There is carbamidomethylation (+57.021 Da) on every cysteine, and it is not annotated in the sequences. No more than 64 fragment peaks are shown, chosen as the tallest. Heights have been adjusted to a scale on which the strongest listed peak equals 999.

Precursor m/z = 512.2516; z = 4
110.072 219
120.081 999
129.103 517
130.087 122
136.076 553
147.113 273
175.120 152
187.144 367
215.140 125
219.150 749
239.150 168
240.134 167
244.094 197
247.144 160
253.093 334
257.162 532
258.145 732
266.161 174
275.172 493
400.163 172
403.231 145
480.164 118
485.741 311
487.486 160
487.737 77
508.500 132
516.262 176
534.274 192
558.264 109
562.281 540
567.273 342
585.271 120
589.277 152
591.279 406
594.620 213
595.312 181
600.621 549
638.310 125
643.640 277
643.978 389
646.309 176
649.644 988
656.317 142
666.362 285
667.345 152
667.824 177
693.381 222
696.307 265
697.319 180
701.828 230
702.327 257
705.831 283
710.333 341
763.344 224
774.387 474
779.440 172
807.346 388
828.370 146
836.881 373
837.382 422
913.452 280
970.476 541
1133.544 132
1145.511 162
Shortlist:
#1 VFDHKQGTYGGYFRDQK (99%)
PTMs: none | Calculated mass: 2044.9755 Da | Explained intensity: 64% | Bond coverage: 11 of 16 | Measured neutral mass: 2044.977 Da
Peak identities: imm(H) at 110.07 | imm(F) at 120.08 | y1-H2O at 129.10 | y1-NH3 at 130.09 | imm(Y) at 136.08 | y1 at 147.11 | a2 at 219.15 | internal DQ at 244.09 | b2 at 247.14 | internal DH at 253.09 | y2-H2O at 257.16 | y2-NH3 at 258.15 | internal HK at 266.16 | y2 at 275.17 | internal FDH at 400.16 | y8^2+ at 485.74 | y16^4+ at 487.49 | y16^4+ M+1 at 487.74 | b10-H2O^2+ at 558.26 | y14^3+ at 562.28 | b10^2+ at 567.27 | b15^3+ at 591.28 | y15^3+ at 600.62 | y11^2+ at 646.31 | y16^3+ at 649.64 | y12-NH3^2+ at 701.83 | y12-NH3^2+ M+1 at 702.33 | y12^2+ at 710.33 | y13^2+ at 774.39 | b8 at 913.45 | y8 at 970.48 | b10 at 1133.54

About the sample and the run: In terms of species, the sample is from Homo sapiens. Protease for the digest: trypsin. Peptide fragmentation: HCD.